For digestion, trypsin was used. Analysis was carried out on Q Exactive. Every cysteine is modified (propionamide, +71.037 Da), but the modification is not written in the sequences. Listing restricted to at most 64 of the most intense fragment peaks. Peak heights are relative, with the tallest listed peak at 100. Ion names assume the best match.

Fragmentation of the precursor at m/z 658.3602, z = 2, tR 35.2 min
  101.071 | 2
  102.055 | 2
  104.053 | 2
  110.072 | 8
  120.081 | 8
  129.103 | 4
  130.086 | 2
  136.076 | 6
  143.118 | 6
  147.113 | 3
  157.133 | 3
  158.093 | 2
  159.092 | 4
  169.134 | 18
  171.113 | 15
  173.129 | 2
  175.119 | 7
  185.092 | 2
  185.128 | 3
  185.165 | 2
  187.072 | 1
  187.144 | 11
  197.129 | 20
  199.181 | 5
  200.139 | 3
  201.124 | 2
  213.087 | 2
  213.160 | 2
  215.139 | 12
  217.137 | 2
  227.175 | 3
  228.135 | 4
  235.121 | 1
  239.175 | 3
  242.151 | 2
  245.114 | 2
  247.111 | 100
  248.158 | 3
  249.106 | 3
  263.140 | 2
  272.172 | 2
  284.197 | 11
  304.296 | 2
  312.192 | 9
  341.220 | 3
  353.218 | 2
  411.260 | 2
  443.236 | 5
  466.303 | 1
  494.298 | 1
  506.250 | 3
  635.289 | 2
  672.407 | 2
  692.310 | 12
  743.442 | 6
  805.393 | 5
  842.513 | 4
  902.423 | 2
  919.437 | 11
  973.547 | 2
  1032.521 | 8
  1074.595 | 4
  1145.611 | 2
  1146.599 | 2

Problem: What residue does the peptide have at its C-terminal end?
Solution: K (lysine).

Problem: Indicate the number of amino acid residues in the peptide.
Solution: 12 residues long.

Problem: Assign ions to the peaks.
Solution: 147.11 y1, 248.16 y2, 506.25 y4, 635.29 y5, 692.31 y6, 805.39 y7, 919.44 y8, 1032.52 y9, 1145.61 y10, 171.11 b2, 284.20 b3, 129.10 y1-H2O, 130.09 y1-NH3, 494.30 b5-NH3, 143.12 a2, 341.22 int LLN, 102.06 imm E

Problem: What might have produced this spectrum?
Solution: VALLNIGEEETK
Reliability: 99%

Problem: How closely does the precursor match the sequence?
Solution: That is an error of +2.1 ppm, since the calculated m/z is 658.3588.